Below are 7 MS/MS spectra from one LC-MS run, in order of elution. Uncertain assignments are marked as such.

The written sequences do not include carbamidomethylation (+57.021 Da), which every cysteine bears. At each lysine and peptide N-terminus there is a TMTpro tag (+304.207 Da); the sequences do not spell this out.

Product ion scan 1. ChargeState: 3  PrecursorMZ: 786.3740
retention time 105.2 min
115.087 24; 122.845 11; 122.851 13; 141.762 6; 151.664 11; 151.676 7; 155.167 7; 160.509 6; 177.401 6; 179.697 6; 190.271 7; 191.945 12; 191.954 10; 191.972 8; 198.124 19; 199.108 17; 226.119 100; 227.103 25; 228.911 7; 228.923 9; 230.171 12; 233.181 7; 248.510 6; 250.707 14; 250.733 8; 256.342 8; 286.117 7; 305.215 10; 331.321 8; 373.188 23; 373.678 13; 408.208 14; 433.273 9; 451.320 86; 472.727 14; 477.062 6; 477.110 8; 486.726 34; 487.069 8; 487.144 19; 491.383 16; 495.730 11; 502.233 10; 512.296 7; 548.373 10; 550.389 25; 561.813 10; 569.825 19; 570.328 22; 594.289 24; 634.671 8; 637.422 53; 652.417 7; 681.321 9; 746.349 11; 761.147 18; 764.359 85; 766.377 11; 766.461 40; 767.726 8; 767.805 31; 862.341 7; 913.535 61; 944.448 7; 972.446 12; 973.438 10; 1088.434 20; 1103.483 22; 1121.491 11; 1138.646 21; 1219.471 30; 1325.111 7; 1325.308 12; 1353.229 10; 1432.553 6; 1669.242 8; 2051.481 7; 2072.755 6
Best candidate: GACST(ph)PEMPQFESVK isolated at M+1 (prob. 0.65); else GACS(ph)TPEMPQFESVK isolated at M+1 (prob. 0.25)
Positional isomers that this scan does not fully resolve.
Precursor neutral mass: 2356.100 Da (M+1 peak)
Fragment assignments, assuming the first: 305.215 is whole tag; 373.188 is int PQF; 433.273 is b_2; 451.320 is y_1; 502.233 is int PQFE; 512.296 is y_6-H2O^2; 550.389 is y_2; 569.825 is y_7^2; 570.328 is y_7^2 13C; 637.422 is y_3; 766.461 is y_4; 913.535 is y_5; 1138.646 is y_7

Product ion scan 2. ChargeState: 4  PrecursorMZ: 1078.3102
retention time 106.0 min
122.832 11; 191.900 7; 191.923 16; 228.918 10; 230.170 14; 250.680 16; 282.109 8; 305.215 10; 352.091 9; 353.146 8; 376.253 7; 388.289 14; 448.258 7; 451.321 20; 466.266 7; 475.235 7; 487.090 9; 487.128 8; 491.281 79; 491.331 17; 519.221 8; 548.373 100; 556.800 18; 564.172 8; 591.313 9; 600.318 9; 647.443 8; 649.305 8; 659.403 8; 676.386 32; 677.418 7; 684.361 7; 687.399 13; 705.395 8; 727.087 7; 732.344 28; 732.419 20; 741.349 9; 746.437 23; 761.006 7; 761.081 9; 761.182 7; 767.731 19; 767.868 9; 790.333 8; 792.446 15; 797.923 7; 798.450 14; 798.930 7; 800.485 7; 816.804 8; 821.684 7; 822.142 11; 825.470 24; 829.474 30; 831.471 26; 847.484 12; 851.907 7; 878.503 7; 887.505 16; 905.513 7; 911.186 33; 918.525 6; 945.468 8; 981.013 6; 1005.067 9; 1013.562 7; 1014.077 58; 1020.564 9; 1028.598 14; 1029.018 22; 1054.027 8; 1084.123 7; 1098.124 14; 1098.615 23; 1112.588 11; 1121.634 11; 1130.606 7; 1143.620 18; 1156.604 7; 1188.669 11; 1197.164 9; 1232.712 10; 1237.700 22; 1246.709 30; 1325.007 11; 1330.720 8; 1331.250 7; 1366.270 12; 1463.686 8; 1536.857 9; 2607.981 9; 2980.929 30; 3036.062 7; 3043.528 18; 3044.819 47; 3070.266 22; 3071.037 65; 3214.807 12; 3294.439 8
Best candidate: ADPVLLNNHSNLKPAPTVPAAPSS(ph)PDATS(ph)EPK isolated at M+2 (prob. 0.60); else ADPVLLN(deam)NHS(ph)NLKPAPTVPAAPSSPDATS(ph)EPK isolated at M+1 (prob. 0.20); else other (prob. 0.20)
Precursor neutral mass: 4309.212 Da (M+2 peak)
Fragment assignments, assuming the first: 305.215 is whole tag; 352.091 is int PSS(ph); 376.253 is b_1; 451.321 is y_1; 466.266 is int PAPTV; 491.281 is b_2; 548.373 is y_2; 564.172 is int PSS(ph)PD; 649.305 is y_9-H3PO4^2; 659.403 is y_3-H2O; 677.418 is y_3; 687.399 is b_4; 741.349 is y_11-H3PO4^2; 746.437 is y_4-H3PO4; 790.333 is y_11^2; 800.485 is b_5; 847.484 is y_5-H3PO4; 918.525 is y_6-H3PO4; 945.468 is y_5; 1130.606 is y_8-H3PO4

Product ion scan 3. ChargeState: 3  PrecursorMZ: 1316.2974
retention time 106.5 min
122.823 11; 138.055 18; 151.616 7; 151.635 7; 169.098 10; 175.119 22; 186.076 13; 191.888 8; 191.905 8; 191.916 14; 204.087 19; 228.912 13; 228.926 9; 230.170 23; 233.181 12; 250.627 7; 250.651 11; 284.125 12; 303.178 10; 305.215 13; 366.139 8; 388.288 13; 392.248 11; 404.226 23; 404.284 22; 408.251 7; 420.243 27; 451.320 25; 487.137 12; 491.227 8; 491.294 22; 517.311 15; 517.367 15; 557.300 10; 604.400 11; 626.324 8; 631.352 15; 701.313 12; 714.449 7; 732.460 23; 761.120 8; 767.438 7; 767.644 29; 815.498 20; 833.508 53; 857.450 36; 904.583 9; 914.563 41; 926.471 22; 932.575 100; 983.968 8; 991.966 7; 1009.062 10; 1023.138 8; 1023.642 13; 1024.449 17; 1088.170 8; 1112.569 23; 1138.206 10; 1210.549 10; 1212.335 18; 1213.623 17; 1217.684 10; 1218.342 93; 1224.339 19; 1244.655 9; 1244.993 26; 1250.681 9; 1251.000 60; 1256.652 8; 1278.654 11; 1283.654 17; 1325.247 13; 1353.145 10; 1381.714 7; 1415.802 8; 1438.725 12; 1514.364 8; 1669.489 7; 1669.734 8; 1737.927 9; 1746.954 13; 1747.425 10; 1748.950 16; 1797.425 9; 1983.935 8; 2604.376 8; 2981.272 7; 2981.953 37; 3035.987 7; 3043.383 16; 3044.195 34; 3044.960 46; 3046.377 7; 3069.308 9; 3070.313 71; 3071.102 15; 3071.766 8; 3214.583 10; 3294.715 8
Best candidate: VLSQTVPSSGTNGVSM(ox)PADCTGPATSVS(ph)PENLTQR isolated at M+1 (prob. 0.60); else VLSQTVPSSGTN(deam)GVSM(ox)PADCTGPATSVS(ph)PENLTQR (prob. 0.40)
The 1 Da shift has two readings: isotope or deamidation.
Precursor neutral mass: 3945.870 Da (M+1 peak)
Fragment assignments, assuming the first: 175.119 is y_1; 284.125 is int PAD; 303.178 is y_2; 305.215 is whole tag; 404.226 is y_3; 404.284 is b_1; 517.311 is y_4; 517.367 is b_2; 604.400 is b_3; 631.352 is y_5; 714.449 is b_4-H2O; 732.460 is b_4; 815.498 is b_5-H2O; 833.508 is b_5; 857.450 is y_7; 904.583 is a_6; 914.563 is b_6-H2O; 926.471 is y_8-H3PO4; 932.575 is b_6; 991.966 is y_19-H3PO4^2; 1024.449 is y_8; 1112.569 is y_10-H3PO4; 1210.549 is y_10; 1213.623 is y_11-H3PO4; 1381.714 is y_13-H3PO4; 1438.725 is y_14-H3PO4

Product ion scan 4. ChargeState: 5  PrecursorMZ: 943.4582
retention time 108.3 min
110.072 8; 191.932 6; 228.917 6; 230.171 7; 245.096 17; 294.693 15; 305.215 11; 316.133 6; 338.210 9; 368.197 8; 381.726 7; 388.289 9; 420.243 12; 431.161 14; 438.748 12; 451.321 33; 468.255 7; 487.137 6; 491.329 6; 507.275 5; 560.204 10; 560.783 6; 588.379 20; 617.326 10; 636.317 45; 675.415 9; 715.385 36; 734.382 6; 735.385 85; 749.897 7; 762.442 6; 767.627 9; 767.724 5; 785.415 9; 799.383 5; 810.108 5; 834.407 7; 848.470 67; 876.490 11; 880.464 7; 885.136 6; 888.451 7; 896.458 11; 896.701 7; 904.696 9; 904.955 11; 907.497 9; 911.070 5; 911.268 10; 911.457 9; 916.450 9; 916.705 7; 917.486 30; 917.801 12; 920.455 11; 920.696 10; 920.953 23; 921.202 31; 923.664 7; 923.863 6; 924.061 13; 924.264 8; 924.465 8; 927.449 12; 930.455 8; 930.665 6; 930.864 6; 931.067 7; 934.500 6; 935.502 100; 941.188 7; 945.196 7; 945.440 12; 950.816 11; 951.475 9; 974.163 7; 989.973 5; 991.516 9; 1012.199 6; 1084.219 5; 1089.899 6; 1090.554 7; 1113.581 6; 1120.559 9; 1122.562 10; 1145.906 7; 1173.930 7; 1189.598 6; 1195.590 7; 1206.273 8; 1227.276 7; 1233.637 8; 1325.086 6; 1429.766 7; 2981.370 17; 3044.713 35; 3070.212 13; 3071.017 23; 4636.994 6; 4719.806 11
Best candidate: DSEVLSPM(ox)ADESLAVSHKDS(ph)LEAS(ph)PVLEDNSSHK isolated at M+1 (prob. 0.65); else DSEVLSPM(ox)ADES(ph)LAVSHKDSLEAS(ph)PVLEDNSSHK isolated at M+1 (prob. 0.15); else DSEVLSPM(ox)ADESLAVS(ph)HKDSLEAS(ph)PVLEDNSSHK isolated at M+1 (prob. 0.15)
Positional isomers that this scan does not fully resolve.
Precursor neutral mass: 4712.255 Da (M+1 peak)
Fragment assignments, assuming the first: 110.072 is Imm-H; 245.096 is int PM(ox); 294.693 is y_2^2; 305.215 is whole tag; 316.133 is int PM(ox)A; 338.210 is y_3^2; 381.726 is y_4^2; 420.243 is b_1; 431.161 is int PM(ox)AD; 438.748 is y_5^2; 451.321 is y_1; 507.275 is b_2; 560.204 is int PM(ox)ADE; 560.783 is y_7^2; 588.379 is y_2; 617.326 is y_8^2; 636.317 is b_3; 675.415 is y_3; 715.385 is y_10^2; 735.385 is b_4; 749.897 is y_11-H3PO4^2; 762.442 is y_4; 785.415 is y_12-H3PO4^2; 834.407 is y_12^2; 848.470 is b_5; 876.490 is y_5; 917.486 is b_6-H2O; 923.664 is prec-H3PO4^5; 923.863 is prec-H3PO4^5 13C; 924.061 is prec-H3PO4^5 13C2; 924.264 is prec-H3PO4^5 13C3; 930.455 is prec-CH4SO^5; 935.502 is b_6; 989.973 is y_15-H3PO4^2; 991.516 is y_6; 1120.559 is y_7; 1233.637 is y_8; 1429.766 is y_10

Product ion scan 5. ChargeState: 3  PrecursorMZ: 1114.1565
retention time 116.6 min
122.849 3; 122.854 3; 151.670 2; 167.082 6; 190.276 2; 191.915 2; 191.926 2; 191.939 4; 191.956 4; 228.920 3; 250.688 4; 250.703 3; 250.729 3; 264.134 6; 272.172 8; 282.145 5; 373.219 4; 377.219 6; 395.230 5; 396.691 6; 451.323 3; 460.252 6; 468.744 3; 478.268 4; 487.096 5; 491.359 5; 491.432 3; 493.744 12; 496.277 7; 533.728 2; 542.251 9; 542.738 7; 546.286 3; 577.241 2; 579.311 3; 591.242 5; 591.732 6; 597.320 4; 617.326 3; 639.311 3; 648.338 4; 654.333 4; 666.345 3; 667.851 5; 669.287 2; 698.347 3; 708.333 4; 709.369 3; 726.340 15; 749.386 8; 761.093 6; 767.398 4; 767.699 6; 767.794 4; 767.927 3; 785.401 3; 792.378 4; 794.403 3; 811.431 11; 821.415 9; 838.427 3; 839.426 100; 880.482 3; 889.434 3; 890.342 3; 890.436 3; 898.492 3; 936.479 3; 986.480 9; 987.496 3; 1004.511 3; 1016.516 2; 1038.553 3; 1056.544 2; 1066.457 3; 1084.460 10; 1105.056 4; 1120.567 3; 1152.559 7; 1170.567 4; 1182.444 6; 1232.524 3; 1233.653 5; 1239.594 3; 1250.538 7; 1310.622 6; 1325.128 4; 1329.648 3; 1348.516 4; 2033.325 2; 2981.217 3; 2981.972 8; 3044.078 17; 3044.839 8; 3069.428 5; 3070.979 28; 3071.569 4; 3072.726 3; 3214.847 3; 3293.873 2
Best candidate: SSCSLPPSLTTSTLASPS(ph)PPS(ph)S(ph)GHSTPR (prob. 0.90); else SSCSLPPSLTTSTLAS(ph)PSPPS(ph)S(ph)GHSTPR (prob. 0.05)
Positional isomers that this scan does not fully resolve.
Precursor error: +0.6 ppm
Precursor neutral mass: 3339.448 Da
Fragment assignments, assuming the first: 264.134 is int PPS-H2O; 272.172 is y_2; 282.145 is int PPS; 373.219 is y_3; 395.230 is int SLPP; 460.252 is y_4; 496.277 is int PPSLT; 542.738 is y_10-H3PO4^2; 639.311 is b_3; 654.333 is y_6; 698.347 is a_4; 708.333 is b_4-H2O; 726.340 is b_4; 811.431 is a_5; 821.415 is b_5-H2O; 839.426 is b_5; 936.479 is b_6; 1084.460 is y_10-H3PO4; 1120.567 is b_8; 1182.444 is y_10; 1233.653 is b_9; 1348.516 is y_12-H3PO4

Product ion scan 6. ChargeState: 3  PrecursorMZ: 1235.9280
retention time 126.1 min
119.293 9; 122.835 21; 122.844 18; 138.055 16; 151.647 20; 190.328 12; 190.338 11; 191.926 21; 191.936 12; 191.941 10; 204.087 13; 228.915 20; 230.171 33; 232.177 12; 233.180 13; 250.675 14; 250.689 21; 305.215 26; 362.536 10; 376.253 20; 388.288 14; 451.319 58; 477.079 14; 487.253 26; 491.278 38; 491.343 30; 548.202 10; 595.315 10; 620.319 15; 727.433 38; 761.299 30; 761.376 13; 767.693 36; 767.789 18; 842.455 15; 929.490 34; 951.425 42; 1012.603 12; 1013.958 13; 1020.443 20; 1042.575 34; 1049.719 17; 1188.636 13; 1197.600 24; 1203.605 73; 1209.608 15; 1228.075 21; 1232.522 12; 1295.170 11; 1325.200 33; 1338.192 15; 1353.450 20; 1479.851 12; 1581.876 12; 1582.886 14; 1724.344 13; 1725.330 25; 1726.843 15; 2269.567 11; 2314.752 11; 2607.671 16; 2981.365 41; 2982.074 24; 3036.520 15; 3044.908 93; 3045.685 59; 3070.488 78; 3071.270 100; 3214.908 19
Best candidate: ADESEDS(ph)PDSCKN(deam)GQLQILSDFEK (prob. 0.90)
Precursor error: +1.0 ppm
Precursor neutral mass: 3704.762 Da
Fragment assignments: 305.215 is whole tag; 376.253 is b_1; 451.319 is y_1; 491.278 is b_2; 620.319 is b_3; 727.433 is y_3; 842.455 is y_4; 929.490 is y_5; 951.425 is b_6; 1013.958 is b_13-H3PO4^2; 1020.443 is b_7-H3PO4; 1042.575 is y_6; 1188.636 is y_15^2; 1232.522 is b_9-H3PO4; 1581.876 is y_11; 1582.886 is y_11 13C

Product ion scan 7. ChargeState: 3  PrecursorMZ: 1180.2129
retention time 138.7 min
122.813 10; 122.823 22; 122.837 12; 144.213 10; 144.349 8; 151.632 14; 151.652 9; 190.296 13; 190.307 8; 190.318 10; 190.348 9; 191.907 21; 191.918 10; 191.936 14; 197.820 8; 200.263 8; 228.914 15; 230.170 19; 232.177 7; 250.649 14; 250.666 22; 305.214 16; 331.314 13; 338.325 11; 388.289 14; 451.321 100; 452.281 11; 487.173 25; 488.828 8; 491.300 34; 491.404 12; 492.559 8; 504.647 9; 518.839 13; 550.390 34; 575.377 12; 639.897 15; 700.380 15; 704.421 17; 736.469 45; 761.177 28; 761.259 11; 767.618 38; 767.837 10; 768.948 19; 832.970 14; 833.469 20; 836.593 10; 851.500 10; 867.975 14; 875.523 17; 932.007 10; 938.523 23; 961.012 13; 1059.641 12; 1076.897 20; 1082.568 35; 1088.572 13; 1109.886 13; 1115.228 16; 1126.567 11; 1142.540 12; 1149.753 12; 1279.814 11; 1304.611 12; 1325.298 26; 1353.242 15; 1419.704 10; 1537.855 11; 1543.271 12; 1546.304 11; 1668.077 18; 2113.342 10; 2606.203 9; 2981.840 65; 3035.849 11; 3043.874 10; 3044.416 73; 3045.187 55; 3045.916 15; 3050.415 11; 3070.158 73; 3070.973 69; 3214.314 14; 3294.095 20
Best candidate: KVAELEEEQSQGS(ph)S(ph)S(ph)YSDWVK (prob. 0.25); else KVAELEEEQSQGSS(ph)S(ph)Y(ph)SDWVK (prob. 0.10); else KVAELEEEQSQGS(ph)SS(ph)Y(ph)SDWVK (prob. 0.10); else KVAELEEEQSQGS(ph)S(ph)SY(ph)SDWVK (prob. 0.10); else other (prob. 0.45)
Positional isomers that this scan does not fully resolve.
Precursor neutral mass: 3537.617 Da
Fragment assignments, assuming the first: 305.214 is whole tag; 451.321 is y_1; 518.839 is b_4^2; 550.390 is y_2; 575.377 is b_5^2; 639.897 is b_6^2; 704.421 is b_7^2; 736.469 is y_3; 768.948 is b_8^2; 832.970 is b_9^2; 833.469 is y_4-H2O; 836.593 is b_2; 851.500 is y_4; 867.975 is b_10-NH3^2; 932.007 is b_11-NH3^2; 938.523 is y_5; 1149.753 is b_5

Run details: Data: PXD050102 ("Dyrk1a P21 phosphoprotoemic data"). The biological material was derived from Mus musculus. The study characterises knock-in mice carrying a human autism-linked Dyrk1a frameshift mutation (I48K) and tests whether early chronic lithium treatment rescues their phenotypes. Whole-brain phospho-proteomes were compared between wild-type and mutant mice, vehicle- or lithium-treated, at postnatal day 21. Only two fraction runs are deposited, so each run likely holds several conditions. The sample: material: whole brain; time: postnatal day 21; extract: phosphopeptide immunoaffinity enrichment. Peptides were generated by digestion with trypsin. The peptide ions were fragmented by HCD; the mass spectrometer was Orbitrap Fusion.